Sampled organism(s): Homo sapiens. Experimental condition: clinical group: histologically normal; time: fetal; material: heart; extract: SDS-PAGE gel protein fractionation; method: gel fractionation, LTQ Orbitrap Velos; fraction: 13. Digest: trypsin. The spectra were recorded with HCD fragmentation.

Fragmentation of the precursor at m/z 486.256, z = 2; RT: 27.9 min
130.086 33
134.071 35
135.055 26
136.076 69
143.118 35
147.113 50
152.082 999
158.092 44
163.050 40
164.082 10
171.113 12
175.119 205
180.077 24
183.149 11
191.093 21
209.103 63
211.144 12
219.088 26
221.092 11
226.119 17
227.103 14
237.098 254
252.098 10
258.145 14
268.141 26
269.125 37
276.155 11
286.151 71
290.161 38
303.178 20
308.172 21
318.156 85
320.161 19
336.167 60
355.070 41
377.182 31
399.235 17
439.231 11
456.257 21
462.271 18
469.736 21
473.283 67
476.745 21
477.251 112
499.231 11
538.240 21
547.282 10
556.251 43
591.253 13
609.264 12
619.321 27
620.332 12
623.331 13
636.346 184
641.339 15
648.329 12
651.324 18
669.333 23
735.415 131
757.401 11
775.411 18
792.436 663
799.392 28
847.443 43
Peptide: (+42.01)-HGVYGLQR
ID confidence: 0.99
Elemental formula: C43H66N14O12
Neutral mass: 970.497 Da
Residues whose order the peaks leave open: none
Fragment annotation: imm(Y) (136.076) | int GL-CO (143.118) | a1 (152.082) | y1-NH3 (158.092) | int GL (171.113) | y1 (175.119) | b1 (180.077) | a2 (209.103) | b2-H2O (219.088) | int YG (221.092) | b2 (237.098) | y2-NH3 (286.151) | y2 (303.178) | a3 (308.172) | b3-H2O (318.156) | int GVY (320.161) | b3 (336.167) | int GVYG (377.182) | y3-NH3 (399.235) | y4-NH3 (456.257) | y4 (473.283) | precursor-H2O++ (477.251) | b4 (499.231) | b5-H2O (538.240) | b5 (556.251) | y5-NH3 (619.321) | y5 (636.346) | a6 (641.339) | b6-H2O (651.324) | b6 (669.333) | y6 (735.415) | y7-NH3 (775.411) | y7 (792.436)